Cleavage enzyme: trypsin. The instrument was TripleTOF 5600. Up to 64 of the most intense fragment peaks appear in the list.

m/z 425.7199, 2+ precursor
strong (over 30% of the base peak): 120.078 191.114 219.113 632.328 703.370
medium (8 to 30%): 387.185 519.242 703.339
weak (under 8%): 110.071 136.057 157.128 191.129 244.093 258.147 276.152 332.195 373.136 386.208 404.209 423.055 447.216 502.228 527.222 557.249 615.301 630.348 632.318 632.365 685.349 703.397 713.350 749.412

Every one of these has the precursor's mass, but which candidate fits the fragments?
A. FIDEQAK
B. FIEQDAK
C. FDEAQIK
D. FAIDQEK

Pick D, FAIDQEK.

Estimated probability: 99%
Peak identities: y2+ 276.15; y3+ 404.21; y4+ 519.24; y5+ 632.33; y6+ 703.37; b2+ 219.11; b3+ 332.20; b4+ 447.22; y2-H2O+ 258.15; y3-H2O+ 386.21; y3-NH3+ 387.19; y5-NH3+ 615.30; y6-H2O+ 685.35; int(DQ) 244.09; int(DQE) 373.14